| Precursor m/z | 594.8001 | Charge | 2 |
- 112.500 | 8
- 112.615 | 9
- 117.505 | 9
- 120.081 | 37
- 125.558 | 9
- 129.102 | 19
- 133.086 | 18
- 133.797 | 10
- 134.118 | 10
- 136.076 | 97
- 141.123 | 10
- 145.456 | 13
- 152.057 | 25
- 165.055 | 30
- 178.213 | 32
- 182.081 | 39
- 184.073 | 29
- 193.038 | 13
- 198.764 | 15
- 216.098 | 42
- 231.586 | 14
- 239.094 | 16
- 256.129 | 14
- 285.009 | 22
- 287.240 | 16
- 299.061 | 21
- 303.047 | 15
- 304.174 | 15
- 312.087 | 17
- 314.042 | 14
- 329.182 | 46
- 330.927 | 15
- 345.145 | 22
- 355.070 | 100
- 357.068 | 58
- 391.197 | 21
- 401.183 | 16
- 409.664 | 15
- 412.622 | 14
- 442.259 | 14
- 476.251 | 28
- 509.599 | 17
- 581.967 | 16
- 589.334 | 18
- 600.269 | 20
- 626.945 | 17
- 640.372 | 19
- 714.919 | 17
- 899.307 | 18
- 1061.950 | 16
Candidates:
* SQIFIGPTYY | 0.99
Modified residues: none
Calculated mass: 1187.5863 Da
Intensity explained: 32%
Bonds covered: 6 of 9
Protein: DNA-directed RNA polymerase II subunit RPB2 (POLR2B, P30876)
Location: 1039-1048
Organism: Homo sapiens
Observed mass: 1187.586 Da
Residues whose order the peaks leave open: S1-Q2, G6-T8
Explained peaks: 136.076 imm. Y, 329.182 b3, 216.098 b2, 182.081 y1, 120.081 imm. F, 476.251 b4, 345.145 y2, 600.269 y5, 589.334 b5, 256.129 GPT internal

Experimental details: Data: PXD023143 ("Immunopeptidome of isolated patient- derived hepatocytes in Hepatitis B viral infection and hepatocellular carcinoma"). Sample source (organism): Homo sapiens. Experimental condition: extract: HLA-I bound peptides (immunoprecipitation). The samples were not digested with a protease. Fragmentation by HCD; spectra measured on Orbitrap Fusion Lumos.